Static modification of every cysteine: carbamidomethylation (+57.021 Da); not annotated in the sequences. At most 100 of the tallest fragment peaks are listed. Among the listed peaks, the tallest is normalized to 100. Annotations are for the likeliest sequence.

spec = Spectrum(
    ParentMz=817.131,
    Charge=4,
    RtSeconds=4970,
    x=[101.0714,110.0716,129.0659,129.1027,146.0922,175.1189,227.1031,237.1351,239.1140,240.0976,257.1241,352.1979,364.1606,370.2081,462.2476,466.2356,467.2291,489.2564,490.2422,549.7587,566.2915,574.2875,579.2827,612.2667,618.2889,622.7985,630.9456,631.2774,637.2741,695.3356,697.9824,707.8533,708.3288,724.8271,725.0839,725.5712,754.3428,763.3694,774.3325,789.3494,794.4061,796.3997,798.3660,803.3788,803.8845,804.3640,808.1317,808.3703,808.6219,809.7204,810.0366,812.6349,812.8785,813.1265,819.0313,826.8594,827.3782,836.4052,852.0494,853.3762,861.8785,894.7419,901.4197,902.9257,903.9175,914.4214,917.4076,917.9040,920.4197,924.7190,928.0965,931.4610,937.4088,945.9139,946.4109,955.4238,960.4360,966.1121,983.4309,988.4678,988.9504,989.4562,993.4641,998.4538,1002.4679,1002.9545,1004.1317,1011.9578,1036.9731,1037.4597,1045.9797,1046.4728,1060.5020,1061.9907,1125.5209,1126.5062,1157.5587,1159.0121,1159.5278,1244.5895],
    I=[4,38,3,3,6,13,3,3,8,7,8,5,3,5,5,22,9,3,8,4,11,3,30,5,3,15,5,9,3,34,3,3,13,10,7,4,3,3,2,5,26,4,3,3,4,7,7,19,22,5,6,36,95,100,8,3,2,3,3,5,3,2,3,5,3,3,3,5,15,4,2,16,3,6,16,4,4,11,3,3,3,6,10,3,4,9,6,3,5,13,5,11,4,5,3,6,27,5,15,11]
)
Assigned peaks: 813.1265 prec-NH3++++ isotope, 812.8785 prec-NH3++++, 110.0716 immonium H, 812.6349 prec-H2O++++, 695.3356 y5, 579.2827 y9++, 1157.5587 y9, 794.4061 y6, 466.2356 y7++, 946.4109 b17-NH3++, 931.4610 y7, 622.7985 y10++, 920.4197 y24+++, 175.1189 y1, 708.3288 y18+++, 1046.4728 y27+++, 966.1121 y25+++, 1244.5895 y10, 566.2915 y4, 993.4641 y17++, 724.8271 b13-NH3++, 1002.9545 b18-NH3++, 467.2291 y3, 257.1241 b2, 239.1140 b2-H2O, 490.2422 b4-NH3, 804.3640 b7-NH3, 240.0976 b2-NH3, 945.9139 b17-H2O++, 1126.5062 b10-NH3, 989.4562 b9-NH3, 853.3762 b15-H2O++, 352.1979 b3-H2O, 917.9040 b16-NH3++, 370.2081 b3, 1061.9907 y18++, 1045.9797 b19-H2O++, 789.3494 b14-NH3++, 1060.5020 y8, 101.0714 a1, 1002.4679 b18-H2O++, 901.4197 y23+++, 489.2564 b4-H2O, 763.3694 y13-NH3++, 1125.5209 b10-H2O, 707.8533 y12++, 988.4678 b9-H2O, 836.4052 y14++, 227.1031 internal PE, 364.1606 internal PEH, 917.4076 b16-H2O++, 237.1351 internal HV, 803.3788 b7-H2O
Sequences that fit:
1) QQLHGQEQGHHGQEEQGLSPEHVEVYER (0.99)
Molecular formula: C137H205N45O49
Calculated mass: 3264.4933 Da
Organism: Homo sapiens
Precursor neutral mass: 3264.495 Da
Order not shown by the fragments: Q6-H10, G12-E14, E15-Q16, G17-L18, Y26-E27

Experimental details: The sample under study is from Homo sapiens. Sample conditions: material: ejaculated spermatozoa. The proteins underwent trypsin digestion. MS2 fragmentation method: HCD.